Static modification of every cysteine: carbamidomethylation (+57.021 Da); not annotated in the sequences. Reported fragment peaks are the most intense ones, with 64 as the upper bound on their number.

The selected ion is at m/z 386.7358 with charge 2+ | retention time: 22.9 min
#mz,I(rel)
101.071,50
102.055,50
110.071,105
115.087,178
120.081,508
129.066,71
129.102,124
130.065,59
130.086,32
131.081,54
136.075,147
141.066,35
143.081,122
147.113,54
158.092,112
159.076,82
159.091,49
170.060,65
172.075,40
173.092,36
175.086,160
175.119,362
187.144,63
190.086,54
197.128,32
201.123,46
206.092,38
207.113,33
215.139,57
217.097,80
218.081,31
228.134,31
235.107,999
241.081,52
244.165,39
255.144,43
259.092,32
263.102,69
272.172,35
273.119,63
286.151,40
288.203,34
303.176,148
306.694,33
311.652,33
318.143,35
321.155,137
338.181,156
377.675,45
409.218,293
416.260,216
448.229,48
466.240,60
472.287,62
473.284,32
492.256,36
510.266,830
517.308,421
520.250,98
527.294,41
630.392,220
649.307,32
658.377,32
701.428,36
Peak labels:
175.119: y1
303.176: y2
416.260: y3
517.308: y4
630.392: y5
701.428: y6
143.081: b2
158.092: y1-NH3
286.151: y2-NH3
306.694: y5-H2O^2
115.087: a2
101.071: immonium Q
Interpretation: AALTLQR 35%; alternatively AAITLQR 30%; alternatively AALTIQR 30%

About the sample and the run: The digestion used trypsin. What were the spectra measured on? Q Exactive HF-X.